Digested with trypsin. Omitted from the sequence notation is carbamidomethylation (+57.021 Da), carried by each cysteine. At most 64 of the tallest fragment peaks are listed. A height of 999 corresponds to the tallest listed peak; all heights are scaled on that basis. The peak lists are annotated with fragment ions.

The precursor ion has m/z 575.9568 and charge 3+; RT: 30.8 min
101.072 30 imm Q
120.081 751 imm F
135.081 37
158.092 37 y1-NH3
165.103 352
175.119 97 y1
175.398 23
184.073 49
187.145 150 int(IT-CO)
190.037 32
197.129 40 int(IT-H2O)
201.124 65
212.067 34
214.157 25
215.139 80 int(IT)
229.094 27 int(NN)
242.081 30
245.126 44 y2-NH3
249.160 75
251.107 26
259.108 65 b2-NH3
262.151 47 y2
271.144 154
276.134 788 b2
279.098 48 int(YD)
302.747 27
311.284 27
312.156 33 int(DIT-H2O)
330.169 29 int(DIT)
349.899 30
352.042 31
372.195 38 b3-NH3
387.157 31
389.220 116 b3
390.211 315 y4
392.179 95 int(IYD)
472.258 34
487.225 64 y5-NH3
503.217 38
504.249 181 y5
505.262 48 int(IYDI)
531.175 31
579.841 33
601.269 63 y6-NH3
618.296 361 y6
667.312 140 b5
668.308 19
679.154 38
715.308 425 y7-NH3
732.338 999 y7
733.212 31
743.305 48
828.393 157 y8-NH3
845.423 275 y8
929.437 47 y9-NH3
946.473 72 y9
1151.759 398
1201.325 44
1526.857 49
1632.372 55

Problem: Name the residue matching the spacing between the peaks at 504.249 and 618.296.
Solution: The two peaks differ by 114.047; this matches asparagine (N), residue mass 114.043.

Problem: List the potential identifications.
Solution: FQIYDITLNNNGASR (near certain)

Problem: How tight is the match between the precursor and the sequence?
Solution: The expected m/z is 575.9567, making the error +0.2 ppm.

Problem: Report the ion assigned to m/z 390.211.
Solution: Ion: y4. m/z: 390.211. Corresponds to the last 4 residues (GASR), charge 1+.

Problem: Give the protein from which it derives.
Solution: Carbohydrate binding domain cbm49 protein (ACA1_377670, L8GSU2), residues 194 to 208.